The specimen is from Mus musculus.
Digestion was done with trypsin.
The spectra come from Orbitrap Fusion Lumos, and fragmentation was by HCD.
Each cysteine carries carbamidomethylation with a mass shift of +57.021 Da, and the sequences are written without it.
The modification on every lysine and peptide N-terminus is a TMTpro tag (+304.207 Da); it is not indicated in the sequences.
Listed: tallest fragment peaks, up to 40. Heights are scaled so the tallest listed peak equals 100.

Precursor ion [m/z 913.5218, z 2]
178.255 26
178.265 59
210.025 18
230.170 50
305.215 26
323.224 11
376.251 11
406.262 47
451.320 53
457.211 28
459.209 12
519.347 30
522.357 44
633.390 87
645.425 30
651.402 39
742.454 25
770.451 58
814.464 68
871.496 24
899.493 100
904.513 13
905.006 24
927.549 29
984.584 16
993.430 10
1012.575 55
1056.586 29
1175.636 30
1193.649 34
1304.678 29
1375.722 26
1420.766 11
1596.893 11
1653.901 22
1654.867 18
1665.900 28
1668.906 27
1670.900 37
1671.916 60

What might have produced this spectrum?
TLNHEIYEAK
P(correct): 0.99

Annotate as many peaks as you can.
305.22 = tag ion | 406.26 = b1 | 451.32 = y1 | 519.35 = b2 | 522.36 = y2 | 633.39 = b3 | 651.40 = y3 | 742.45 = a4 | 770.45 = b4 | 814.46 = y4 | 871.50 = a5 | 899.49 = b5 | 904.51 = p-H2O++ | 905.01 = p-NH3++ | 927.55 = y5 | 984.58 = a6 | 1012.58 = b6 | 1056.59 = y6 | 1175.64 = b7 | 1193.65 = y7 | 1304.68 = b8 | 1375.72 = b9 | 1420.77 = y9

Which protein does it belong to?
Amine oxidase [flavin-containing] B (Maob, Q8BW75), residues 249 to 258.

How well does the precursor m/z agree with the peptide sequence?
A theoretical m/z of 913.5188 puts the error at +3.3 ppm.

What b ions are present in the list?
b1, b2, b3, b4, b5, b6, b7, b8 and b9.